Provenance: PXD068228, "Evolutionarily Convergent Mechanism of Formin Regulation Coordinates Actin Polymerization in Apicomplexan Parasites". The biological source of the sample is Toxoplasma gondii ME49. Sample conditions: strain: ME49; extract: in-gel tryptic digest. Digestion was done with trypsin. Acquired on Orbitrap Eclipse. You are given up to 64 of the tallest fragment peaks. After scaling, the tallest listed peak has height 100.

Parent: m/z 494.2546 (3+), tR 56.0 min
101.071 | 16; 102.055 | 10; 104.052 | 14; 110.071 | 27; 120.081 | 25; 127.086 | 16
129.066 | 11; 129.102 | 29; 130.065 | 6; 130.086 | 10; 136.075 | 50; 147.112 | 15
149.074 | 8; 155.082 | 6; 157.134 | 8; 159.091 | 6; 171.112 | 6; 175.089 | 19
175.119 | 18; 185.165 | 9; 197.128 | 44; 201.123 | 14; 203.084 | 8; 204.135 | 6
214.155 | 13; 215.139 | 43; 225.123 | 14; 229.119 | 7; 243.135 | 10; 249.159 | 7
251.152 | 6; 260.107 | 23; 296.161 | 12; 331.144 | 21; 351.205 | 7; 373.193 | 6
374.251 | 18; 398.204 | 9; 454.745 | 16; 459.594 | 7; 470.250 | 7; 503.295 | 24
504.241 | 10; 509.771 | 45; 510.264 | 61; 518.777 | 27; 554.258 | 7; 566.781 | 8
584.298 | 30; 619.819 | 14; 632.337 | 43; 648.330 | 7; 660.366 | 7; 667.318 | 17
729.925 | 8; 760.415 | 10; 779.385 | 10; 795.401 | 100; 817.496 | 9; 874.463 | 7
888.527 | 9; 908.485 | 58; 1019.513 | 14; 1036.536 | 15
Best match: ELAMQIYEEARK (very high)
Modifications: none; Calculated monoisotopic mass: 1479.7392 Da; Explained intensity: 67%; Protein: RNA helicase (DDX3X, A0A125YSI7); Protein positions: 328-339; Taxon: Toxoplasma gondii; Precursor neutral mass: 1479.742 Da
Assigned peaks:
imm. Q	101.071
a1	102.055
imm. M	104.052
y1-H2O	129.102
y1-NH3	130.086
imm. Y	136.075
y1	147.112
internal AM-CO	175.089
internal AM	203.084
a2	215.139
b2-H2O	225.123
b2	243.135
internal MQ	260.107
b3-H2O	296.161
internal AMQ	331.144
internal MQI	373.193
y3	374.251
y6^2	398.204
y7^2	454.745
y4	503.295
y8-H2O^2	509.771
y8-NH3^2	510.264
y8^2	518.777
y9^2	584.298
y10^2	619.819
y5	632.337
y6	795.401
y7	908.485
y8-NH3	1019.513
y8	1036.536